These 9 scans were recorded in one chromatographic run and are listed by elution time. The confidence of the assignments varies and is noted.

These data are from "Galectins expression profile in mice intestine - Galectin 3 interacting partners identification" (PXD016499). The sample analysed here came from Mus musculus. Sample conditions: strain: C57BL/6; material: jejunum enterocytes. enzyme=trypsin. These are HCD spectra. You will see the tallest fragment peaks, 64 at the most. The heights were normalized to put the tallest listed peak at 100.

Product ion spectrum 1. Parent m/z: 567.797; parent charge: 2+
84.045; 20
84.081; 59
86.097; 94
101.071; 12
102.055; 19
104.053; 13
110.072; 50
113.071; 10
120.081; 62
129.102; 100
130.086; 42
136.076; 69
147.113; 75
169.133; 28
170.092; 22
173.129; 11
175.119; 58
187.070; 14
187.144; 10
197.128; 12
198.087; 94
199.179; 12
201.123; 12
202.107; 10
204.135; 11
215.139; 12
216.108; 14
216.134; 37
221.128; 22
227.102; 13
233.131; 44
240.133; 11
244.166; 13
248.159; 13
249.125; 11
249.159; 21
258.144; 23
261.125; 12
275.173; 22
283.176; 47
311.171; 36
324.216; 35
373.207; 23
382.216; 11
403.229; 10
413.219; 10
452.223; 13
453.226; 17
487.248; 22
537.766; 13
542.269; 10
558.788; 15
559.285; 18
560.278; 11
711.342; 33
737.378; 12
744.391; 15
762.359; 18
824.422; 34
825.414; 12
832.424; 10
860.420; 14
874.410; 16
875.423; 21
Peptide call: (+26)-NGLLSHNPEK
Probability correct: 85%
Measured neutral mass: 1133.579 Da
Order taken from the database: N1-G2, S5-H6, P8-E9
Peaks accounted for:
mz,ion
129.102,y1-H2O
86.097,imm. L/I
198.087,b2
147.113,y1
84.081,imm. K-NH3
110.072,imm. H
283.176,a3
130.086,y1-NH3
311.171,b3
824.422,y7
711.342,y6
258.144,y2-H2O
373.207,y3
170.092,a2
487.248,y4
84.045,imm. E-H2O
102.055,imm. E
559.285,precursor-NH3^2
558.788,precursor-H2O^2
452.223,internal-LSHN
113.071,a1

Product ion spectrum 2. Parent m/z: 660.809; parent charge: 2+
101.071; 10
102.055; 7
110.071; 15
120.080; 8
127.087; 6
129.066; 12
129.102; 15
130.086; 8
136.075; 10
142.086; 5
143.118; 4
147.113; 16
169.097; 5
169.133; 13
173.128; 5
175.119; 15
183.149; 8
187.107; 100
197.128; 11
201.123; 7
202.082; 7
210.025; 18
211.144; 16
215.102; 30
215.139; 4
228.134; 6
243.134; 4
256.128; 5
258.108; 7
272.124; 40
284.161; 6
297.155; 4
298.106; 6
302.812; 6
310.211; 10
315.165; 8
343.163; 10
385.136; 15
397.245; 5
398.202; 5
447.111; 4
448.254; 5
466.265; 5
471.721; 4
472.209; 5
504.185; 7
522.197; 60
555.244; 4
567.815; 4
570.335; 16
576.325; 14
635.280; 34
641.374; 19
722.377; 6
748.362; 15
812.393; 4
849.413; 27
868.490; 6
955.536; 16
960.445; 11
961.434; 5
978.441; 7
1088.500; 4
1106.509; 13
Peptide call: DVGAETLLHSC(triox)K
Probability correct: 90%
Formula: C53H89N15O22S
Measured neutral mass: 1319.603 Da
Order taken from the database: D1-V2
Peaks accounted for:
mz,ion
187.107,a2
522.197,y4
272.124,b3
635.280,y5
215.102,b2
849.413,y7
147.113,y1
129.102,y1-H2O
385.136,y3
110.071,imm. H
748.362,y6
1106.509,y10
129.066,internal-GA
197.128,internal-TL-H2O
960.445,y8-H2O
101.071,internal-GA-CO
343.163,b4
130.086,y1-NH3
315.165,a4
102.055,imm. E
504.185,y4-H2O
258.108,internal-GAE
298.106,y2
228.134,internal-VGA
961.434,y8-NH3
1088.500,y10-H2O
555.244,b6-H2O
215.139,internal-TL

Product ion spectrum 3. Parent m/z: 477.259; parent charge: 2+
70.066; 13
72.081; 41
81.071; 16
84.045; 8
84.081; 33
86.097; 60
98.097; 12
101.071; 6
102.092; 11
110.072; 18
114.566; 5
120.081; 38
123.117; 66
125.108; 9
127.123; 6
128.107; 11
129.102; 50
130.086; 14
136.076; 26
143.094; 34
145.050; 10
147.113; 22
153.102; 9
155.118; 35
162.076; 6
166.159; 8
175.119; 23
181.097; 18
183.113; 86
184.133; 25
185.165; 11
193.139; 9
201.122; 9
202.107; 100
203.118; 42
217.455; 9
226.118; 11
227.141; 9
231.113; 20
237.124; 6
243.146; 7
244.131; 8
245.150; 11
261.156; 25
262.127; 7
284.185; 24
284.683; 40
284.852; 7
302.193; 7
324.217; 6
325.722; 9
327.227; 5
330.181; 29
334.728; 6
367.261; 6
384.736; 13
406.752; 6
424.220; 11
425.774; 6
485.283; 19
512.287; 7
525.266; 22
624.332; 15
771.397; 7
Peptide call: (+26)-VGFVTYNK
Probability correct: 85%
Measured neutral mass: 952.503 Da
Order taken from the database: V1-G2
Peaks accounted for:
mz,ion
183.113,b2
129.102,y1-H2O
72.081,imm. V
120.081,imm. F
155.118,a2
84.081,imm. K-NH3
330.181,b3
136.076,imm. Y
261.156,y2
147.113,y1
525.266,y4
624.332,y5
130.086,y1-NH3
98.097,a1
424.220,y3
244.131,y2-NH3
243.146,y2-H2O
512.287,b5-H2O
771.397,y6

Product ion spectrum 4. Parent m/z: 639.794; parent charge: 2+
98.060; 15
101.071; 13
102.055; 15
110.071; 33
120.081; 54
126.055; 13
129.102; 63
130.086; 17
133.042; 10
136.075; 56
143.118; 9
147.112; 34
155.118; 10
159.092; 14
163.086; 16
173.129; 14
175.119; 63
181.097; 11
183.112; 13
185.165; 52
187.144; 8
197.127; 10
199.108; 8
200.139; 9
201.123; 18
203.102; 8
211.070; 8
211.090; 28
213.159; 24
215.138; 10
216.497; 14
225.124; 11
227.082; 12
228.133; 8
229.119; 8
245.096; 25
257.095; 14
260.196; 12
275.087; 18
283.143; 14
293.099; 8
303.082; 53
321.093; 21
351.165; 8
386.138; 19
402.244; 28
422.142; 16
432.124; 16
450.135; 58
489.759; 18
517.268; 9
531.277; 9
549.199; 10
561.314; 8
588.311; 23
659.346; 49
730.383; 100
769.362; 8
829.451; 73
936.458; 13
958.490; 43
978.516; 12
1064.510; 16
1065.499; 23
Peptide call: (ac)-MM(ox)EVAAADVQR
Probability correct: 60%
Lower-ranked matches: (ac)-M(ox)MEVAAADVQR (15%)
Measured neutral mass: 1277.573 Da
Peaks accounted for for the leading candidate:
mz,ion
730.383,y7
829.451,y8
175.119,y1
450.135,b3
303.082,b2-H2O
659.346,y6
958.490,y9
402.244,y3
588.311,y5
321.093,b2
386.138,b3-CH4SO
432.124,b3-H2O
422.142,a3
102.055,imm. E
257.095,b2-CH4SO
101.071,imm. Q
549.199,b4
517.268,y4
293.099,a2

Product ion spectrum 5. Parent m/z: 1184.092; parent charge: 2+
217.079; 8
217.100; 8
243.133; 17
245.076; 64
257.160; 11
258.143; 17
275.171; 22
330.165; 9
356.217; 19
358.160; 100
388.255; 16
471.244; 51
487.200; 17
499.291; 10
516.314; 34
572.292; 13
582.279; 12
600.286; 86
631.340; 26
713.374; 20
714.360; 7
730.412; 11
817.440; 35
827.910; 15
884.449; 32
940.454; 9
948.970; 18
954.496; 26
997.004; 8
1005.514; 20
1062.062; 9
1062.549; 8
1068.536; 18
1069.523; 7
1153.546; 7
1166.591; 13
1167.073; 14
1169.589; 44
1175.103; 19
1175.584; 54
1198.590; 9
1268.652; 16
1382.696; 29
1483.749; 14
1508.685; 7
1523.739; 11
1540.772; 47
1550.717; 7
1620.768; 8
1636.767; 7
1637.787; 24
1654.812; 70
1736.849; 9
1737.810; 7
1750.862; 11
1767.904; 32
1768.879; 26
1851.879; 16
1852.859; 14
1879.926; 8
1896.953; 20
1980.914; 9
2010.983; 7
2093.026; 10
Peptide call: DEILEINGTNVTNHSVDQLQK
Probability correct: 99%
Formula: C99H163N29O38
Measured neutral mass: 2366.169 Da
Order taken from the database: D1-E2, Q20-K21
Peaks accounted for:
mz,ion
358.160,b3
600.286,b5
1654.812,y15
245.076,b2
1175.584,precursor-NH3^2
471.244,b4
1540.772,y14
1169.589,y10
817.440,y7
516.314,y4
884.449,b8
1767.904,y16
1382.696,y12
631.340,y5
954.496,y8
1637.787,b15
275.171,y2
1005.514,y18^2
713.374,b6
1896.953,y17
356.217,internal-EIL
1175.103,precursor-H2O^2
1068.536,y9
948.970,y17^2
258.143,y2-NH3
243.133,internal-EI
1851.879,b17
388.255,y3
1268.652,y11
827.910,y15^2
1483.749,y13
572.292,a5
582.279,b5-H2O
257.160,y2-H2O
730.412,y6
1750.862,y16-NH3
1523.739,y14-NH3
2093.026,b19
499.291,y4-NH3
940.454,y17-NH3^2
330.165,a3
1736.849,b16
1062.062,y19^2
1198.590,b11
217.079,a2
1879.926,y17-NH3
997.004,y18-NH3^2
1620.768,b15-NH3
1550.717,b14

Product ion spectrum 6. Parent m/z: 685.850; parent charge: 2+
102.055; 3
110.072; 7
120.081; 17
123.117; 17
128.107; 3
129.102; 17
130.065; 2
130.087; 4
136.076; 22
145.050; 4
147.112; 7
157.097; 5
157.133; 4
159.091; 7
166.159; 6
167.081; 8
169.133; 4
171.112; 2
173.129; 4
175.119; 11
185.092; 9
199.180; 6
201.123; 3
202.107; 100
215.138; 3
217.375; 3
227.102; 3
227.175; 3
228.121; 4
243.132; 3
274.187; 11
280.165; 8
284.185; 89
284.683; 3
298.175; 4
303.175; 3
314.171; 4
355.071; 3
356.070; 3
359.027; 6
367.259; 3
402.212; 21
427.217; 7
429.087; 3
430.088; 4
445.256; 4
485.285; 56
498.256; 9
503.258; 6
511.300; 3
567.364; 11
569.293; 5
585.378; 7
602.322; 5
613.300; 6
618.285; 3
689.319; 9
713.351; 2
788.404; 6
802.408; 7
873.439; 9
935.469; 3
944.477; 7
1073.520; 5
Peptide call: (+26)-ASLEAAIADAEQR
Probability correct: 85%
Measured neutral mass: 1369.685 Da
Order taken from the database: A1-S2, A10-E11
Peaks accounted for:
mz,ion
175.119,y1
185.092,b2
689.319,y6
498.256,b5
873.439,y8
167.081,b2-H2O
280.165,b3-H2O
427.217,b4
944.477,y9
802.408,y7
503.258,y4
569.293,b6
157.097,a2
1073.520,y10
298.175,b3
618.285,y5
102.055,imm. E
303.175,y2

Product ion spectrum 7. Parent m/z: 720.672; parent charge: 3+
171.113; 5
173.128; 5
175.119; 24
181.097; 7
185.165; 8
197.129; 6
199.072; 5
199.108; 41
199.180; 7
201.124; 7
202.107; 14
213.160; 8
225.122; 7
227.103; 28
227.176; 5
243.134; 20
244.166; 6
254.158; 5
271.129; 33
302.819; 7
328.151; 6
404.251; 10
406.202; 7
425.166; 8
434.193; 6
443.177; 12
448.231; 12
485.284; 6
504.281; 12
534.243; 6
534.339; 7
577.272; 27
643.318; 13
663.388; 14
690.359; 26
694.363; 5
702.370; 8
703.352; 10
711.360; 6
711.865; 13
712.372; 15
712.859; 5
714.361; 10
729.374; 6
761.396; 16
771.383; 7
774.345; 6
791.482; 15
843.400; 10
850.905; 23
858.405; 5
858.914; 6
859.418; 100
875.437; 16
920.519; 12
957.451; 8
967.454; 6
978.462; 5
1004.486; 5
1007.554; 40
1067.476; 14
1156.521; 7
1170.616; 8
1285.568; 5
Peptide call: (+26)-EATDPRPYEAENAIESWR
Probability correct: 85%
Measured neutral mass: 2158.994 Da
Order taken from the database: E1-A2, P5-A10, S16-W17
Peaks accounted for:
mz,ion
859.418,y14^2
199.108,a2
227.103,b2
577.272,y4
690.359,y5
175.119,y1
850.905,y14-NH3^2
243.134,internal-IE
875.437,y7
761.396,y6
1067.476,b9-H2O
643.318,internal-PRPYE
448.231,y3
443.177,b4
714.361,internal-PRPYEA
425.166,b4-H2O
225.122,internal-IE-H2O
1156.521,b10
328.151,b3
967.454,y16^2
534.243,b9-H2O^2
1285.568,b11
858.405,y7-NH3
1004.486,y8

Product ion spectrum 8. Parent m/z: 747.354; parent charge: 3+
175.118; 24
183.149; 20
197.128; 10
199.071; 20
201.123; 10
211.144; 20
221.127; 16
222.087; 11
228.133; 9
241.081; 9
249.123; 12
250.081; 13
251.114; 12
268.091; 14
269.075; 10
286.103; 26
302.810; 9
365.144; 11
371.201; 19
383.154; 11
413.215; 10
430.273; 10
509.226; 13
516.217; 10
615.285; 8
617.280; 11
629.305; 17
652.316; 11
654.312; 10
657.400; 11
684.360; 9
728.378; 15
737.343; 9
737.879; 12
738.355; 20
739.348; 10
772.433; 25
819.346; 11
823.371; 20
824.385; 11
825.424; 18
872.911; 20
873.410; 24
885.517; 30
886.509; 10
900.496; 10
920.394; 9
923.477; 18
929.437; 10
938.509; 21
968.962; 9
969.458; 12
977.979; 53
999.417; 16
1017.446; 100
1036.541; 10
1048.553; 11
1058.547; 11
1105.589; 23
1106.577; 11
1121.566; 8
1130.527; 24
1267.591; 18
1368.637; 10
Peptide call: (ac)-ENPLVNYTHLPTAMMDHSK
Probability correct: 80%
Measured neutral mass: 2239.040 Da
Peaks accounted for:
mz,ion
1017.446,y9
977.979,y17^2
286.103,b2
1130.527,y10
873.410,y15^2 M+1
183.149,internal-PL-CO
211.144,internal-PL
738.355,b13-NH3^2
872.911,y15^2
823.371,y14^2
371.201,y3
1267.591,y11
268.091,b2-H2O
509.226,y9^2
969.458,y17-NH3^2
737.879,b13-H2O^2
383.154,b3
365.144,b3-H2O
652.316,b11-NH3^2
819.346,y7
929.437,y16^2
516.217,internal-NYTH
1368.637,y12
269.075,b2-NH3
968.962,y17-H2O^2
920.394,y8

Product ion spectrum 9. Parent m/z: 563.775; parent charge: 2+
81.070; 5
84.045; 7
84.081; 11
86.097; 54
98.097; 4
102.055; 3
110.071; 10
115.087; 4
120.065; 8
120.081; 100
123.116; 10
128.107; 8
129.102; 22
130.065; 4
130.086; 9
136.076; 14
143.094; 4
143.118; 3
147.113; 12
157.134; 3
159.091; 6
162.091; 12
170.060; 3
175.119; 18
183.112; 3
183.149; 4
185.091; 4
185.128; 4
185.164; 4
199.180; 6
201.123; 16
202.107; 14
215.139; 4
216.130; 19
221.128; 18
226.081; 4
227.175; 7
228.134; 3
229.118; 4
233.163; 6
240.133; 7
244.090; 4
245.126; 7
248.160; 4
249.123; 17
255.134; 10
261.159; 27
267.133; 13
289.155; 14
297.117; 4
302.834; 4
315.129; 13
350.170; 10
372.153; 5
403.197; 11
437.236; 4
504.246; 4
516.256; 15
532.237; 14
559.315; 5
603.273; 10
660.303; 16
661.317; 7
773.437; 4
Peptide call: (+26)-VYNEAGVTFT
Probability correct: 90%
Measured neutral mass: 1125.535 Da
Order taken from the database: V1-Y2, V7-T8
Peaks accounted for:
mz,ion
120.081,imm. F
261.159,a2
249.123,y2-H2O
660.303,b6
532.237,b4
136.076,imm. Y
289.155,b2
267.133,y2
315.129,internal-NEA
403.197,b3
603.273,b5
350.170,y3-H2O
120.065,y1
84.045,imm. E-H2O
372.153,internal-NEAG
297.117,internal-NEA-H2O
504.246,a4
98.097,a1
102.055,y1-H2O
228.134,internal-AGV